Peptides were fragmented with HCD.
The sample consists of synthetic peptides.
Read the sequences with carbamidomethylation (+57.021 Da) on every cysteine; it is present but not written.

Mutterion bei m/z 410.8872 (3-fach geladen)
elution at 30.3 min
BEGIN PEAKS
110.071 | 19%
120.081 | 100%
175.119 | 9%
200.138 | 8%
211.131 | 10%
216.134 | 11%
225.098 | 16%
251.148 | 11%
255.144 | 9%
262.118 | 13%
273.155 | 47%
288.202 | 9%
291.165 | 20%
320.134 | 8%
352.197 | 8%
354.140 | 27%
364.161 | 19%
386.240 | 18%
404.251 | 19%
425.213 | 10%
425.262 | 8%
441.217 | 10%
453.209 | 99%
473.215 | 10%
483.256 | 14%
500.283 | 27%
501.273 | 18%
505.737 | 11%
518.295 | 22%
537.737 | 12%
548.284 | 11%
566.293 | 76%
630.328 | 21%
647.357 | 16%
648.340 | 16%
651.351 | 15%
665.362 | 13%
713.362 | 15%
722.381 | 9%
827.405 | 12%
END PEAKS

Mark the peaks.
y3 +GSK at 291.17, y4 +L at 404.25, y5 +N at 518.30, y6 +F at 665.36, b2 +HS at 225.10, b3 +E at 354.14, b4 +V at 453.21, b5 +L at 566.29, b6 +F at 713.36, b7 +N at 827.41, y2-H2O at 216.13, y3-H2O at 273.16, y4-H2O at 386.24, y5-H2O at 500.28, y6-H2O at 647.36, y6-NH3 at 648.34, b5-H2O at 548.28, a4 at 425.21, internal-FN at 262.12, imm. H at 110.07, imm. F at 120.08

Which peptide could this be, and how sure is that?
HSEVLFNLGSK [99%]